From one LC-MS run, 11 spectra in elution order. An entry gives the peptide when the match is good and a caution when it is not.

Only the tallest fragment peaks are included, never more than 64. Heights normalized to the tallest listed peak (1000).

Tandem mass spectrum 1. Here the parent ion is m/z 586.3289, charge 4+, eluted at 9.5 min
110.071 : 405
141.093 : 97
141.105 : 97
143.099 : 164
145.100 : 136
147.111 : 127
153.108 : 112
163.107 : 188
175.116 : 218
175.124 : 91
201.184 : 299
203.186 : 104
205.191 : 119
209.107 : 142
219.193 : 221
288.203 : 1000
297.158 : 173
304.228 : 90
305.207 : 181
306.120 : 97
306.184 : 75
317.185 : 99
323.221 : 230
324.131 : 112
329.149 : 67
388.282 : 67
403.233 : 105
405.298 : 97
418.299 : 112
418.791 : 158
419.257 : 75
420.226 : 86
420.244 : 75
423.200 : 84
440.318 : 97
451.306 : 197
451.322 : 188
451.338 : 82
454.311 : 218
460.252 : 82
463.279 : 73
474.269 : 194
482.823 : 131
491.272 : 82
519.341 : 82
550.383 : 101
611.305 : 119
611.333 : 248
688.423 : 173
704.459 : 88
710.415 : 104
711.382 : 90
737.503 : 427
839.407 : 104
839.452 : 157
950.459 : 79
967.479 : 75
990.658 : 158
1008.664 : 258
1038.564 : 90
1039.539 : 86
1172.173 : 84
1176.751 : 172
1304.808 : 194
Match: none found
Observed mass: 2341.286 Da

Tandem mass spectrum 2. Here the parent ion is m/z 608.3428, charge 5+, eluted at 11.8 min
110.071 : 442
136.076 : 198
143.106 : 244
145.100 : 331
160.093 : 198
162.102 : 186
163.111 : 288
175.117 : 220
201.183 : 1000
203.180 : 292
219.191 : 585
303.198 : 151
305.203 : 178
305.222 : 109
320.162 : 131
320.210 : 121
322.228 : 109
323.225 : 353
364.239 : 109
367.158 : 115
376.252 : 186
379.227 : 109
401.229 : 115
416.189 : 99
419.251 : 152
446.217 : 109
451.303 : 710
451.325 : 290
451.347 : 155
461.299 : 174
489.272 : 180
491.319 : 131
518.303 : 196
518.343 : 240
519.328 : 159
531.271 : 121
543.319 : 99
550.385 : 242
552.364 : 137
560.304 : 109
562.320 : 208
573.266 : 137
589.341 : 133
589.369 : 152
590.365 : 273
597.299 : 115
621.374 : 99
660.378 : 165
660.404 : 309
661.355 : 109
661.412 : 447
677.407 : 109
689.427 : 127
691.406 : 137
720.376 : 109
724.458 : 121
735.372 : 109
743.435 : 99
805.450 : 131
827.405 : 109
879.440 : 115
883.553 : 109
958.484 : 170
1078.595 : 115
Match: not identified
Observed mass: 3036.678 Da

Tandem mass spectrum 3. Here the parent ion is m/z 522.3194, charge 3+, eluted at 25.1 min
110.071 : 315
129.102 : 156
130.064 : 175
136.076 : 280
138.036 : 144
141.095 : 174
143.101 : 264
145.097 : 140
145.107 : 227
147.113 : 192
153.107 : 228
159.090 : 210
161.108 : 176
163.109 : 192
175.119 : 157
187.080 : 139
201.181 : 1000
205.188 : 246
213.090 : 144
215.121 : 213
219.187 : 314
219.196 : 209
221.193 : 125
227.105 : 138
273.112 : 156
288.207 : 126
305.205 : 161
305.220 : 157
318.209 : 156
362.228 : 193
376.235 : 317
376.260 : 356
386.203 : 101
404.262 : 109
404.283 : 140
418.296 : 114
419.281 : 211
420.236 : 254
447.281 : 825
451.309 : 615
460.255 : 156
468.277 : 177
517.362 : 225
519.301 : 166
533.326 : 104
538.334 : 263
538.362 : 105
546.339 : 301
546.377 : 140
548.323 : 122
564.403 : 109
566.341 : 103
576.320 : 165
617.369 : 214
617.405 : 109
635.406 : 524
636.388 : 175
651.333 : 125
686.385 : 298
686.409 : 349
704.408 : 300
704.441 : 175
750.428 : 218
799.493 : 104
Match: [iTRAQ8plex]-AAVASLLPSK[iTRAQ8plex]
Match confidence: 95%
PTMs: an iTRAQ 8-plex tag on the N-terminus and an iTRAQ 8-plex tag on K10; Calculated monoisotopic mass: 1563.9810 Da; Error: -28.5 ppm; Intensity explained: 29%; Observed mass: 1563.936 Da
Fragment ions:
110.071 : 315 <unassigned>
129.102 : 156 <unassigned>
130.064 : 175 <unassigned>
136.076 : 280 <unassigned>
138.036 : 144 <unassigned>
141.095 : 174 <unassigned>
143.101 : 264 <unassigned>
145.097 : 140 <unassigned>
145.107 : 227 <unassigned>
147.113 : 192 <unassigned>
153.107 : 228 <unassigned>
159.090 : 210 <unassigned>
161.108 : 176 <unassigned>
163.109 : 192 <unassigned>
175.119 : 157 <unassigned>
187.080 : 139 <unassigned>
201.181 : 1000 <unassigned>
205.188 : 246 <unassigned>
213.090 : 144 <unassigned>
215.121 : 213 <unassigned>
219.187 : 314 <unassigned>
219.196 : 209 <unassigned>
221.193 : 125 <unassigned>
227.105 : 138 <unassigned>
273.112 : 156 <unassigned>
288.207 : 126 <unassigned>
305.205 : 161 <unassigned>
305.220 : 157 <tag ion>
318.209 : 156 <y3++>
362.228 : 193 <unassigned>
376.235 : 317 <unassigned>
376.260 : 356 <b1+>
386.203 : 101 <unassigned>
404.262 : 109 <unassigned>
404.283 : 140 <unassigned>
418.296 : 114 <unassigned>
419.281 : 211 <a2+>
420.236 : 254 <unassigned>
447.281 : 825 <b2+>
451.309 : 615 <y1+>
460.255 : 156 <unassigned>
468.277 : 177 <unassigned>
517.362 : 225 <unassigned>
519.301 : 166 <unassigned>
533.326 : 104 <unassigned>
538.334 : 263 <unassigned>
538.362 : 105 <y2+>
546.339 : 301 <b3+>
546.377 : 140 <unassigned>
548.323 : 122 <unassigned>
564.403 : 109 <unassigned>
566.341 : 103 <unassigned>
576.320 : 165 <unassigned>
617.369 : 214 <unassigned>
617.405 : 109 <b4+>
635.406 : 524 <y3+>
636.388 : 175 <unassigned>
651.333 : 125 <unassigned>
686.385 : 298 <unassigned>
686.409 : 349 <b5-H2O+>
704.408 : 300 <b5+>
704.441 : 175 <unassigned>
750.428 : 218 <unassigned>
799.493 : 104 <b6-H2O+>

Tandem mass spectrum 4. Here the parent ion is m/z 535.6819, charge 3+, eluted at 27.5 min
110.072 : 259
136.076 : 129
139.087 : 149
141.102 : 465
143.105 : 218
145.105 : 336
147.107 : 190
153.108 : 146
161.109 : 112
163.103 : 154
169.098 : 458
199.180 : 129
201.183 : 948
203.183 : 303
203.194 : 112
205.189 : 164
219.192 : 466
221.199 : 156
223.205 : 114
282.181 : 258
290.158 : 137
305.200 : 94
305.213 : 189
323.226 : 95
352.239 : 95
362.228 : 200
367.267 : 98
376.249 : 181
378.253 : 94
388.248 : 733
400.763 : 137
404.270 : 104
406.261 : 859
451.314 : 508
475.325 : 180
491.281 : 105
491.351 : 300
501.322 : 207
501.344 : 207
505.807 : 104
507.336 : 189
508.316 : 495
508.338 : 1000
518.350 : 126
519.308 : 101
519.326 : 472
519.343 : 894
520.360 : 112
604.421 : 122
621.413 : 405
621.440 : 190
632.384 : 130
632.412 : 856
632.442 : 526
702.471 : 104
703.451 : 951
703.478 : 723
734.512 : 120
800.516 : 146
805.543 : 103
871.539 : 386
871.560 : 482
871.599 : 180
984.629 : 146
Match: [iTRAQ8plex]-VTRPILGIK[iTRAQ8plex]
Match confidence: 60%
Could also be: [iTRAQ8plex]-VPDRVLLGK[iTRAQ8plex] (confidence 10%)
Different peptides fit this precursor.
Observed mass: 1604.024 Da
Fragment ions (top candidate):
110.072 : 259 <unassigned>
136.076 : 129 <unassigned>
139.087 : 149 <unassigned>
141.102 : 465 <unassigned>
143.105 : 218 <unassigned>
145.105 : 336 <unassigned>
147.107 : 190 <unassigned>
153.108 : 146 <unassigned>
161.109 : 112 <unassigned>
163.103 : 154 <unassigned>
169.098 : 458 <unassigned>
199.180 : 129 <unassigned>
201.183 : 948 <unassigned>
203.183 : 303 <unassigned>
203.194 : 112 <unassigned>
205.189 : 164 <unassigned>
219.192 : 466 <unassigned>
221.199 : 156 <unassigned>
223.205 : 114 <unassigned>
282.181 : 258 <unassigned>
290.158 : 137 <unassigned>
305.200 : 94 <unassigned>
305.213 : 189 <tag ion>
323.226 : 95 <unassigned>
352.239 : 95 <unassigned>
362.228 : 200 <unassigned>
367.267 : 98 <unassigned>
376.249 : 181 <unassigned>
378.253 : 94 <unassigned>
388.248 : 733 <unassigned>
400.763 : 137 <unassigned>
404.270 : 104 <b1+>
406.261 : 859 <unassigned>
451.314 : 508 <y1+>
475.325 : 180 <unassigned>
491.281 : 105 <unassigned>
491.351 : 300 <unassigned>
501.322 : 207 <unassigned>
501.344 : 207 <unassigned>
505.807 : 104 <unassigned>
507.336 : 189 <unassigned>
508.316 : 495 <unassigned>
508.338 : 1000 <unassigned>
518.350 : 126 <unassigned>
519.308 : 101 <unassigned>
519.326 : 472 <unassigned>
519.343 : 894 <unassigned>
520.360 : 112 <unassigned>
604.421 : 122 <unassigned>
621.413 : 405 <y3+>
621.440 : 190 <unassigned>
632.384 : 130 <unassigned>
632.412 : 856 <unassigned>
632.442 : 526 <unassigned>
702.471 : 104 <unassigned>
703.451 : 951 <unassigned>
703.478 : 723 <unassigned>
734.512 : 120 <y4+>
800.516 : 146 <unassigned>
805.543 : 103 <unassigned>
871.539 : 386 <unassigned>
871.560 : 482 <b5+>
871.599 : 180 <unassigned>
984.629 : 146 <b6+>

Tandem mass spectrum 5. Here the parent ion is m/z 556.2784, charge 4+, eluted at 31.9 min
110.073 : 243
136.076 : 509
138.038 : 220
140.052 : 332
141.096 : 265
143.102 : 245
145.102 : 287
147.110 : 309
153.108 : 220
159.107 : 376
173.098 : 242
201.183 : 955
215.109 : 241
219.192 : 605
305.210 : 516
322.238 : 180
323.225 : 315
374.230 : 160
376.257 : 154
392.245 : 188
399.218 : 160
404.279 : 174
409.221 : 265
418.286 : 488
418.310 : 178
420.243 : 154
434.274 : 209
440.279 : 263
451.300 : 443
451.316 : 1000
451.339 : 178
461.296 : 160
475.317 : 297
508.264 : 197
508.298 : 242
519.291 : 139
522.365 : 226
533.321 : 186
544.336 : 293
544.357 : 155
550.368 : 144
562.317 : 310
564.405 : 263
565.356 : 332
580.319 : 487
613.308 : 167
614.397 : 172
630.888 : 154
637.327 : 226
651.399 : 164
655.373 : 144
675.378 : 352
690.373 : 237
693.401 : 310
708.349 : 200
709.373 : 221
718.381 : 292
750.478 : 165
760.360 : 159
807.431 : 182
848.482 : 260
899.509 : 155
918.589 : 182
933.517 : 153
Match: unidentified
Observed mass: 2221.084 Da

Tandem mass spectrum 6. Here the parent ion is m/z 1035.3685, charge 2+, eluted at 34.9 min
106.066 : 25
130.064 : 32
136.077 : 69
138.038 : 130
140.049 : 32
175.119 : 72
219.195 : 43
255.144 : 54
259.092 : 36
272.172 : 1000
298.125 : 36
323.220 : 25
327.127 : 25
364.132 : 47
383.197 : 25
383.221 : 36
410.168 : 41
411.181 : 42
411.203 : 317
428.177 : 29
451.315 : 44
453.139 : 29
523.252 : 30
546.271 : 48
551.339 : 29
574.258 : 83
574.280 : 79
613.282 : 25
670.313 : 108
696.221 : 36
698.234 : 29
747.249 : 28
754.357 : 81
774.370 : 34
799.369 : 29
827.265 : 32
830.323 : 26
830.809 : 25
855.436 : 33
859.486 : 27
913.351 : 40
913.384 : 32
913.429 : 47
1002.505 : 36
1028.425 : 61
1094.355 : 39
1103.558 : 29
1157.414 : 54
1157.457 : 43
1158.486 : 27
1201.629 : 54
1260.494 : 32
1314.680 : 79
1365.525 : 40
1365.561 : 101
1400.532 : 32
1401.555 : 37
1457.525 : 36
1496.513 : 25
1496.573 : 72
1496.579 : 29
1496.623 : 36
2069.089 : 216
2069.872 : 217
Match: no reliable match
Observed mass: 2068.722 Da

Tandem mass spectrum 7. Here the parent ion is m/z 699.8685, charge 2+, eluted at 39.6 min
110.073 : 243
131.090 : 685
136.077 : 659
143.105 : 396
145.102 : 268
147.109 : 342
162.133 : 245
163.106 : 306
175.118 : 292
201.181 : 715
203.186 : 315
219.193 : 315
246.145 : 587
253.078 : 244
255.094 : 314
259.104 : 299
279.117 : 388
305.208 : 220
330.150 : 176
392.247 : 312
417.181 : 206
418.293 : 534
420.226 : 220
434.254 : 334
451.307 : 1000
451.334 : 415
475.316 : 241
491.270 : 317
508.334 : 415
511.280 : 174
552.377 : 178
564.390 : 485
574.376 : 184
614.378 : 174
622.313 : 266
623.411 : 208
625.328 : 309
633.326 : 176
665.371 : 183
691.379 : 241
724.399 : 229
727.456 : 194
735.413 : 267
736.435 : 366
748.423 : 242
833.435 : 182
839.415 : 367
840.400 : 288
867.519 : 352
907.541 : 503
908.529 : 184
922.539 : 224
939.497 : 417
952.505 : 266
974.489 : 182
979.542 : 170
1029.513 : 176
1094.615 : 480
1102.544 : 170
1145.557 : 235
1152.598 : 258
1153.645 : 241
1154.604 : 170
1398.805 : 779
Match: not identified
Observed mass: 1397.722 Da

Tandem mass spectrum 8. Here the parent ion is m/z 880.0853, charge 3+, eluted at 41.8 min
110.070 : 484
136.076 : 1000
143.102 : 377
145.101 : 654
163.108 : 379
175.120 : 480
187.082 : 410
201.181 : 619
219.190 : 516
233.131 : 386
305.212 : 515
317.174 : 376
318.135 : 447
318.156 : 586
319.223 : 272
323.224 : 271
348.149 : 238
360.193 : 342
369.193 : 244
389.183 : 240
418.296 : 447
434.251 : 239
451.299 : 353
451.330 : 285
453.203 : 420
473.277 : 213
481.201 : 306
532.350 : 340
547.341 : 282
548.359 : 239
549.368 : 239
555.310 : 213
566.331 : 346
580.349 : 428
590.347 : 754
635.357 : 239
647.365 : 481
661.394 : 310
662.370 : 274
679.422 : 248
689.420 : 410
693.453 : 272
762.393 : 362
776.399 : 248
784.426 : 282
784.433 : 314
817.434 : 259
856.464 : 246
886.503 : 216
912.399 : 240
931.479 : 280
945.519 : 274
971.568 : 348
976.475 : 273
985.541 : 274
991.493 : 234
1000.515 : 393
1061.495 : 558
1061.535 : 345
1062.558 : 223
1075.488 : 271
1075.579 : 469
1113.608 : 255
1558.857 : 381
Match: none found
Observed mass: 2637.234 Da

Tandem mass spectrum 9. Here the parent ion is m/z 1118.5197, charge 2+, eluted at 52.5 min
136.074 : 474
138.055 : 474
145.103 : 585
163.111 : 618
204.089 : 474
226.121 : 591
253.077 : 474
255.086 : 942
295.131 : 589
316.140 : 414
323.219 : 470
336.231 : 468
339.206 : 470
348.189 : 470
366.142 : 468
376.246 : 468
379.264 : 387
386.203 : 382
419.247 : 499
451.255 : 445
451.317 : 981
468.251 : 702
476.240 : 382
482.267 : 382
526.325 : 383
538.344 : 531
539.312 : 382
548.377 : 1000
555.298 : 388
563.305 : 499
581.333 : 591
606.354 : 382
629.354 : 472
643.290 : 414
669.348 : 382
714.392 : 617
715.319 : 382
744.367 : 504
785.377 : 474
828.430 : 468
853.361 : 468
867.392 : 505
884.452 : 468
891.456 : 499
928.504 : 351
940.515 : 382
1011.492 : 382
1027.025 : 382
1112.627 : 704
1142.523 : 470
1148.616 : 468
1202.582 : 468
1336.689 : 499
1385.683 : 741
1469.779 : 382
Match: unknown
Observed mass: 2235.025 Da

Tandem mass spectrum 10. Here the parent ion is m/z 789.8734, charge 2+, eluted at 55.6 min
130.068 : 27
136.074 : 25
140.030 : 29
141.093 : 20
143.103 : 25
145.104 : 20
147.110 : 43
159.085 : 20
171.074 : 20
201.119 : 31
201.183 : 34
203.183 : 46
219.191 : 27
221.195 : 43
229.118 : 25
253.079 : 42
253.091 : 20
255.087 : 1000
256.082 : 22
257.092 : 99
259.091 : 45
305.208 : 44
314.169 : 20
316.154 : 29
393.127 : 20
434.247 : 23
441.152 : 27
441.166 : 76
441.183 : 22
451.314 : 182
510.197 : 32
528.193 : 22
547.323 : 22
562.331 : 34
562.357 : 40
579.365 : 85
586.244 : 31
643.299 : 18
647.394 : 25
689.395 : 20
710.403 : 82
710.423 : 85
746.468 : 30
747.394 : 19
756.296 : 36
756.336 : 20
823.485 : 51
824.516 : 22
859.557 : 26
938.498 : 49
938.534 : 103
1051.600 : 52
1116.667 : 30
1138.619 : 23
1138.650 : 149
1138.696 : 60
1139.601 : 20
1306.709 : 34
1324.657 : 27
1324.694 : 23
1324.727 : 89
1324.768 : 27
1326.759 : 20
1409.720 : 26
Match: no peptide assigned
Observed mass: 1577.732 Da

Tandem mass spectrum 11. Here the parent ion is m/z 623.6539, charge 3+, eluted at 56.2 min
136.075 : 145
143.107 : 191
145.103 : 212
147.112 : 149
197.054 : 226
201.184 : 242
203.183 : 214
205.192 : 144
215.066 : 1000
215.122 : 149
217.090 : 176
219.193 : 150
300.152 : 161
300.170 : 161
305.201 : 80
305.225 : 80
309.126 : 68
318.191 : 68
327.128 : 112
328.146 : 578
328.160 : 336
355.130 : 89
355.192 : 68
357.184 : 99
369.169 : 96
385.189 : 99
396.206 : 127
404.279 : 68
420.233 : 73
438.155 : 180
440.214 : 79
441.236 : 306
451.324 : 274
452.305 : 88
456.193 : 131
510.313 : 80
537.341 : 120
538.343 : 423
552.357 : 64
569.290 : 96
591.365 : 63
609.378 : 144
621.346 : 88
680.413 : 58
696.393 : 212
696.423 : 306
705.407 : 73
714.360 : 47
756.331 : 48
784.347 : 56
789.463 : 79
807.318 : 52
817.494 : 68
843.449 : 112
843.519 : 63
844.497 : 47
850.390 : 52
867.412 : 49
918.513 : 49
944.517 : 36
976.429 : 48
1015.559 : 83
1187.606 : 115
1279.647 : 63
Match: unknown
Observed mass: 1867.940 Da

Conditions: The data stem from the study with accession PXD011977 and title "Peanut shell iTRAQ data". The sample was obtained from Arachis hypogaea. The sample: run type: fraction series; material: shell; extract: high-pH reversed-phase peptide fraction; itraq channels: mixed treatment conditions. The proteins had been digested by trypsin. Analysis was carried out on TripleTOF 5600.